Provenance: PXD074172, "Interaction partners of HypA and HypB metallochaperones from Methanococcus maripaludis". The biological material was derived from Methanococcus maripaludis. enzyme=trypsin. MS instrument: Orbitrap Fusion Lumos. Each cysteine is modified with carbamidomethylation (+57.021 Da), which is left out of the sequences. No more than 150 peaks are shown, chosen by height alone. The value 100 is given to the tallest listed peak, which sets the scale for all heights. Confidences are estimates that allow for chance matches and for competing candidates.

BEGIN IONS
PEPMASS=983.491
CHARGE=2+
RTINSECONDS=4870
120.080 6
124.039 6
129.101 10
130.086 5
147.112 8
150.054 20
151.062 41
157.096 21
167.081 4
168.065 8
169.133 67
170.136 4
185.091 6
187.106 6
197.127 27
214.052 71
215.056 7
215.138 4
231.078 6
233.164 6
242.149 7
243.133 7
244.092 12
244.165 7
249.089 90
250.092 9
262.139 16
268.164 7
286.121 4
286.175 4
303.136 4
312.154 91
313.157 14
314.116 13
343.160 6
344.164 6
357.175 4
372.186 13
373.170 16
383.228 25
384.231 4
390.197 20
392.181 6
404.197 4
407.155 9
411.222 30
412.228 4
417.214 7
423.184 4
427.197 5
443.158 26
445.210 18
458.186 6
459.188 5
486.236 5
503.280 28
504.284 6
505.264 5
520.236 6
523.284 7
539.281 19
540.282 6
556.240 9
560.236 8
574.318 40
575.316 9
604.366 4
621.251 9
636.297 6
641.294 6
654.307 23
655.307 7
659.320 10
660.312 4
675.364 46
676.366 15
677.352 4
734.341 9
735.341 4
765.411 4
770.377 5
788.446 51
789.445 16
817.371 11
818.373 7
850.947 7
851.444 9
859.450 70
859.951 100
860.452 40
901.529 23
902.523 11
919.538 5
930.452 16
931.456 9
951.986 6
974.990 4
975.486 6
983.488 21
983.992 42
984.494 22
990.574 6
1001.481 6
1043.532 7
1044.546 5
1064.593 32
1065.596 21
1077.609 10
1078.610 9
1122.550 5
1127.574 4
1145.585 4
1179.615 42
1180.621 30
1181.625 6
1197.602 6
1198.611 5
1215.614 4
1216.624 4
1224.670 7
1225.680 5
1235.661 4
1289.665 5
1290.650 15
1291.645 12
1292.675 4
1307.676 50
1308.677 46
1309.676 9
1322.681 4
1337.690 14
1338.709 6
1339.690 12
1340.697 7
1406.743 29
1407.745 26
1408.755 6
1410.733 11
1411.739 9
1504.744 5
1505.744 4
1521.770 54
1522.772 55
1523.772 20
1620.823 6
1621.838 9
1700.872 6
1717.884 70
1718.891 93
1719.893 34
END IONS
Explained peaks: 147.112 y1 | 262.139 y2 | 390.197 y3 | 503.280 y4 | 574.318 y5 | 675.364 y6 | 788.446 y7 | 901.529 y8 | 1064.593 y9 | 1179.615 y10 | 1307.676 y11 | 1406.743 y12 | 1521.770 y13 | 1620.823 y14 | 1717.884 y15 | 859.450 y15++ | 249.089 b2 | 445.210 b4 | 560.236 b5 | 129.101 y1-H2O | 130.086 y1-NH3 | 372.186 y3-H2O | 373.170 y3-NH3 | 1289.665 y11-H2O | 1290.650 y11-NH3 | 1504.744 y13-NH3 | 1700.872 y15-NH3 | 185.091 b2-CH4SO | 231.078 b2-H2O | 427.197 b4-H2O | 641.294 b6-H2O | 417.214 a4 | 983.488 prec++ | 169.133 internal PV-CO | 197.127 internal PV | 215.138 internal LT | 242.149 internal LQ | 244.092 internal QD | 268.164 internal LTA-H2O | 286.175 internal LTA | 312.154 internal PVD | 343.160 internal DVQ | 344.164 internal M[+15.9949]PV | 357.175 internal LQD | 392.181 internal DYI | 407.155 internal QDY | 411.222 internal PVDV | 458.186 internal DVQD | 459.188 internal M[+15.9949]PVD | 505.264 internal DYIL | 520.236 internal QDYI | 539.281 internal PVDVQ | 654.307 internal PVDVQD | 170.136 internal PV-CO isotope | 250.092 b2 isotope | 313.157 internal PVD isotope | 412.228 internal PVDV isotope | 504.284 y4 isotope | 540.282 internal PVDVQ isotope | 575.316 y5 isotope | 655.307 internal PVDVQD isotope | 676.366 y6 isotope | 789.445 y7 isotope | 859.951 y15++ isotope | 860.452 y15++ 2nd isotope | 983.992 prec++ isotope | 984.494 prec++ 2nd isotope | 1065.596 y9 isotope | 1180.621 y10 isotope | 1181.625 y10 2nd isotope | 1291.645 y11-NH3 isotope | 1308.677 y11 isotope | 1309.676 y11 2nd isotope | 1407.745 y12 isotope | 1408.755 y12 2nd isotope | 1505.744 y13-NH3 isotope | 1522.772 y13 isotope | 1523.772 y13 2nd isotope | 1621.838 y14 isotope | 1718.891 y15 isotope | 1719.893 y15 2nd isotope
Suggested sequence: TM[+15.9949]PVDVQDYILTALQDK
P(correct): 0.99
Formula: C86H140N20O30S; Theoretical neutral mass: 1964.9765 Da; Matched intensity: 75%; Backbone bonds with an ion: 15 of 16; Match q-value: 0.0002; Neutral mass: 1964.967 Da